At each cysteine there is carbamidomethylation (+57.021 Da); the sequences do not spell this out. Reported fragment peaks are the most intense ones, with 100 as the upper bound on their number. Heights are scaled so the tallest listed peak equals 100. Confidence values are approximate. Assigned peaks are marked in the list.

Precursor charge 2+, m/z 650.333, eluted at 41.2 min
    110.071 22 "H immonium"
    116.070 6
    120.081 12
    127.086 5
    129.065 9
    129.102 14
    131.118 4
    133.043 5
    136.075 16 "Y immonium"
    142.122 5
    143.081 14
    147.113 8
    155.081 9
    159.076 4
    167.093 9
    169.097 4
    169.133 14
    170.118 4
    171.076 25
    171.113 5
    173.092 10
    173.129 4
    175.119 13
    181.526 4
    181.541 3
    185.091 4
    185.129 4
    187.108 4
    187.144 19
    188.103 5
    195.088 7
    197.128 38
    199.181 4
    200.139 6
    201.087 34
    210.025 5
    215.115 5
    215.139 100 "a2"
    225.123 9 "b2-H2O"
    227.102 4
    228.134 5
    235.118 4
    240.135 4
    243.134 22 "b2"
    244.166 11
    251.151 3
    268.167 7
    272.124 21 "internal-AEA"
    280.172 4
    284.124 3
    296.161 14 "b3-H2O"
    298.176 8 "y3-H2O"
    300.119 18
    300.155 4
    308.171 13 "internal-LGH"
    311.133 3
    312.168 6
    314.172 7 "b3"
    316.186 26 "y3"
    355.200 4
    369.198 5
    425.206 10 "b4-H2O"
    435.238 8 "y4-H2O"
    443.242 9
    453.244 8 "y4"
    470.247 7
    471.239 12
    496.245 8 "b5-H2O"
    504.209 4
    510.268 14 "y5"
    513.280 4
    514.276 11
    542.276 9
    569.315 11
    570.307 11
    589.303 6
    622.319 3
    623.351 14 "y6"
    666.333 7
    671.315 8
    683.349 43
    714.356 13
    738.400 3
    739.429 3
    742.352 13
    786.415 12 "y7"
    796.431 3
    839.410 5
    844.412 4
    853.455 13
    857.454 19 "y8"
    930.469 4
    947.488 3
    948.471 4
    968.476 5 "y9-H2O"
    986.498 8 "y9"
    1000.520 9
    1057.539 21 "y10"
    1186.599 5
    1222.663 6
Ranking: {"EIAEAYLGHPVT": "99%"}
Chemical formula: C59H90N14O19 | Calculated monoisotopic mass: 1298.6507 Da | Explained intensity: 37% | Bonds covered: 8 of 11 | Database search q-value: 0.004

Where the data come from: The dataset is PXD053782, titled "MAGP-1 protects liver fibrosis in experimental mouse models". The sample was obtained from Mus musculus. Liver decellularized with NaCl then SDS and acetone wash; reduced, alkylated, PNGase F deglycosylated, digested with Lys-C and trypsin, C18 desalted; nanoLC on C18 column, Orbitrap Eclipse with FAIMS, label-free DDA with HCD. Conditions of this sample: material: liver extracellular matrix scaffold; genotype: wild type (Mfap2+/+ littermate); treatment: carbon tetrachloride (CCl4) injection; time: 8 weeks of CCl4; extract: decellularized insoluble matrix, in-solution digest. Protein cleavage by trypsin. Note that fragmentation was by HCD.